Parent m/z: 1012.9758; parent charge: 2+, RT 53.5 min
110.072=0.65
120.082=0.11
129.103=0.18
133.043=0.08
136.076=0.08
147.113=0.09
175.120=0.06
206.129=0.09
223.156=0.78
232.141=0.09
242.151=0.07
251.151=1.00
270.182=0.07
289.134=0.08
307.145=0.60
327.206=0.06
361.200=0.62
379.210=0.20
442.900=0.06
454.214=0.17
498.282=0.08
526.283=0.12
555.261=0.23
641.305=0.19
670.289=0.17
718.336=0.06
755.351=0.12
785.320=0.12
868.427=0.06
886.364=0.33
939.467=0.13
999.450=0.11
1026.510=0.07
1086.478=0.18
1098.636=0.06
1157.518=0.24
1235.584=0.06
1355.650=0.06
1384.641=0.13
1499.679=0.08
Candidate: HLQFN[+0.9840]NIASITDDTFC[+57.0215]K 0.99
Modifications: deamidation on N5 and carbamidomethylation on C16; Formula: C88H133N23O30S; Calculated monoisotopic mass: 2023.9309 Da; Precursor error: +3.0 ppm; Share of listed intensity explained: 91%; Bond coverage: 15 of 16; Organism: Homo sapiens; Precursor neutral mass: 2023.937 Da
Labelled peaks:
110.072,imm H
120.082,imm F
129.103,y1-H2O
133.043,imm C(cam)
147.113,y1
223.156,a2
242.151,int(LQ)
251.151,b2
289.134,y2-H2O
307.145,y2
361.200,b3-H2O
379.210,b3
454.214,y3
498.282,a4
526.283,b4
555.261,y4
641.305,b5
670.289,y5
755.351,b6
785.320,y6
868.427,b7
886.364,y7
939.467,b8
999.450,y8
1026.510,b9
1086.478,y9
1157.518,y10
1355.650,b12
1384.641,y12
1499.679,y13

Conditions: The sample originates from Homo sapiens. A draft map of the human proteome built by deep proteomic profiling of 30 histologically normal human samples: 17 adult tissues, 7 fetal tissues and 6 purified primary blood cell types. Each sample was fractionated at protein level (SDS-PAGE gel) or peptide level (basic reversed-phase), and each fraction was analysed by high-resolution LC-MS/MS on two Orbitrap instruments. Recorded for this sample: clinical group: histologically normal; time: adult; material: heart; extract: basic reversed-phase peptide fractionation; method: basic reversed-phase fractionation, LTQ Orbitrap Velos; fraction: 26. Which fragmentation method? HCD.